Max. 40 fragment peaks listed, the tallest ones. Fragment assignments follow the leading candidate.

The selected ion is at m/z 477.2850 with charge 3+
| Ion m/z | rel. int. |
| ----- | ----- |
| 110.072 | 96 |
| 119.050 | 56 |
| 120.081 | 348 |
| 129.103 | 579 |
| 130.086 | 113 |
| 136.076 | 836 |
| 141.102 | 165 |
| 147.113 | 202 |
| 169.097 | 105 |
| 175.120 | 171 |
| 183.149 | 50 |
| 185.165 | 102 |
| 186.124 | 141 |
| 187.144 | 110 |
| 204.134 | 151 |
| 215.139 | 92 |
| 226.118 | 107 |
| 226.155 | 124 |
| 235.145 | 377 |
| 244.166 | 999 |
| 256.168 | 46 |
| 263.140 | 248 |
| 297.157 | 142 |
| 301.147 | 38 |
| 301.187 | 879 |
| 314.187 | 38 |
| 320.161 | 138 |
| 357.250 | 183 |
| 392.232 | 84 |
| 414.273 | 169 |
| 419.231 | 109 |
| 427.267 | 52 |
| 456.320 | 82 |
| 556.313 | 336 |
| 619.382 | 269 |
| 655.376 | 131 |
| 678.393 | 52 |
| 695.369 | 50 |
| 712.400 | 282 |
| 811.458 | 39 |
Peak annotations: 129.103 [y1-H2O]; 130.086 [y1-NH3]; 136.076 [immonium Y]; 147.113 [y1]; 186.124 [internal GK]; 226.155 [y2-H2O]; 235.145 [internal VY-CO]; 244.166 [y2]; 256.168 [internal VGV]; 263.140 [internal VY]; 297.157 [b3-NH3]; 314.187 [b3]; 320.161 [internal GVY]; 357.250 [y3]; 419.231 [internal VGVY]; 427.267 [b4]; 456.320 [y4]; 556.313 [b5]; 619.382 [y5]; 655.376 [b6]; 695.369 [b7-NH3]; 712.400 [b7]
Plausible peptides:
* (cam)-AGKLEVGVYVIPK (tentative)
* AGK(cam)LEVGVYVIPK (speculative)

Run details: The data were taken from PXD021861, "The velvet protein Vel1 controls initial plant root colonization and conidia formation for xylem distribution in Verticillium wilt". The biological material was derived from Verticillium dahliae JR2. The study characterises the four velvet proteins of the plant-pathogenic fungus Verticillium dahliae (Vel1, Vel2, Vel3, Vos1) in development, secondary metabolism and tomato infection. For the proteomics part, GFP-tagged velvet proteins were affinity-purified from vegetative mycelium with GFP-Trap beads and compared with free GFP and wild-type controls to find interaction partners. Sample details: strain: JR2; material: mycelium; medium: potato dextrose medium; time: 72 h growth; extract: GFP-Trap affinity pull-down. The protein sample was treated with trypsin for digestion. Data were collected on Q Exactive HF. Fragment m/z values are singly charged equivalents where a charge could be assigned, and as recorded otherwise.